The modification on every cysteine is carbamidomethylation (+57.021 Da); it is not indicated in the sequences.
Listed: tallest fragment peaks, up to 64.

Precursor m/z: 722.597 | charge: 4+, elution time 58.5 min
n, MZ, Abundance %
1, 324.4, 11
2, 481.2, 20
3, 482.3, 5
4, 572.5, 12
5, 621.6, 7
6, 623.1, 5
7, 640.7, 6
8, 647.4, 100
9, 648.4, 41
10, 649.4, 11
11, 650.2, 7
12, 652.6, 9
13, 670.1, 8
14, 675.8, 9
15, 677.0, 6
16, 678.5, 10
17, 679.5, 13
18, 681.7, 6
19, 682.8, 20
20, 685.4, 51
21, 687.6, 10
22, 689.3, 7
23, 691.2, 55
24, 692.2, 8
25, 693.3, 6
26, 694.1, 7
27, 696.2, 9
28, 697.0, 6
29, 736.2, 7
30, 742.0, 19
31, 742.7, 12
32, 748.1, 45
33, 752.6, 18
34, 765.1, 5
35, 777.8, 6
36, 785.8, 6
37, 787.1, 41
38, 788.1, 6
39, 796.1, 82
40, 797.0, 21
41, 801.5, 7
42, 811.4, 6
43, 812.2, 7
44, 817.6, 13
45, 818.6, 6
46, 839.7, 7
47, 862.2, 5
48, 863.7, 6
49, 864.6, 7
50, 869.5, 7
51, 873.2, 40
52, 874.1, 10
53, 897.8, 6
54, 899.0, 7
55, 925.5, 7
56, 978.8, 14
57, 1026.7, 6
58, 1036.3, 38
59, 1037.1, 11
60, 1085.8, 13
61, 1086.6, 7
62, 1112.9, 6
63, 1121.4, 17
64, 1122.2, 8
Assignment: TDKSAFSFQGHPEASPGPNDVAPLFDR
Certainty: 90%
Elemental formula: C128H187N35O42; Theoretical neutral mass: 2886.3573 Da; Matched intensity: 56%; Bond coverage: 6 of 26; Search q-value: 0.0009; Measured neutral mass: 2886.359 Da
Interpreted peaks: 647.4 y5; 796.1 b15++ or y22+++; 691.2 b20+++; 748.1 b22+++; 787.1 b15-H2O++; 648.4 y5 isotope; 873.2 b17++; 1036.3 b20++; 752.6 b14++; 1121.4 b22++; 978.8 b19++; 817.6 y7; 1085.8 b21++; 572.5 y10++; 324.4 y5++; 652.6 b12++ or b19+++; 818.6 y7 isotope

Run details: Protein digestion was performed with trypsin. Fragment masses are of low resolution, good to about 0.5 m/z.